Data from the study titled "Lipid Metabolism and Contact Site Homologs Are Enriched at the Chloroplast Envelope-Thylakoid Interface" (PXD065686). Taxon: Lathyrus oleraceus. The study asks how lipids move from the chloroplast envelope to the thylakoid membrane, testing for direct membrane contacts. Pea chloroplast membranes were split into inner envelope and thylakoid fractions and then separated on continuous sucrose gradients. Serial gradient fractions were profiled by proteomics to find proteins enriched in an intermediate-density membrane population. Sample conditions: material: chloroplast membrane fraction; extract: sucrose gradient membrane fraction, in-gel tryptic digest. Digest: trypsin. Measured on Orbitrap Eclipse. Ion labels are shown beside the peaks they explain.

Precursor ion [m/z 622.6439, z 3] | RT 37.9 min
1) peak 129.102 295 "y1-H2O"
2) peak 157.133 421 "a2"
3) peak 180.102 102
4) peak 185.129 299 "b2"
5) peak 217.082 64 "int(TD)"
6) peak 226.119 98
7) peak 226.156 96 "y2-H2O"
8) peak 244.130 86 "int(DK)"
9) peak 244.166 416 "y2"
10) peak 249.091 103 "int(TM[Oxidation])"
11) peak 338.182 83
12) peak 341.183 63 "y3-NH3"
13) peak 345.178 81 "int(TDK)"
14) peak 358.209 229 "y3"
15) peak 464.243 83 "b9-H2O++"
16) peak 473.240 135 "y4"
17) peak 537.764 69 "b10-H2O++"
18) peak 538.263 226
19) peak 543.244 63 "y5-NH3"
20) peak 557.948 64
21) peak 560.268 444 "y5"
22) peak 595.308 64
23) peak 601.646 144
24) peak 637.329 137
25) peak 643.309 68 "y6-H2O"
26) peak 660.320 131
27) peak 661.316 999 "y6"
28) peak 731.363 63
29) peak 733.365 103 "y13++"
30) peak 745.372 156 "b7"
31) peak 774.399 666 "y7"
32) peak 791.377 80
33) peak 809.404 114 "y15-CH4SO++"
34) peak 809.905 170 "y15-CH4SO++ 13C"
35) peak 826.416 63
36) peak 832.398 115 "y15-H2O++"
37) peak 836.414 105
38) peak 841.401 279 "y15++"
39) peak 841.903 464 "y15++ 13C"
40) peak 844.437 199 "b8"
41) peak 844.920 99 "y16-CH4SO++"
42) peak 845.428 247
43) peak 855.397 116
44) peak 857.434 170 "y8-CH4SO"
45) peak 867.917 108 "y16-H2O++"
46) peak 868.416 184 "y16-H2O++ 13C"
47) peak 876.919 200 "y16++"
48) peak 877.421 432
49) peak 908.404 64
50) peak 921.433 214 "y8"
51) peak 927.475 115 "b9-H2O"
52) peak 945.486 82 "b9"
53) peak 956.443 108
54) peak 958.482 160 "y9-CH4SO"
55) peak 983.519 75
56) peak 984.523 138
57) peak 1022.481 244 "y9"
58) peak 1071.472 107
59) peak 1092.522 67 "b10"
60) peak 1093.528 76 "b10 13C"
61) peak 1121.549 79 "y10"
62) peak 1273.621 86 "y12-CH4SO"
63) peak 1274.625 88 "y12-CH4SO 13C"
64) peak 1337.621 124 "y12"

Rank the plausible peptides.
IATDKSEVTM[Oxidation]LTSDNPK
Chance of being right: 99%
Alternatives: none found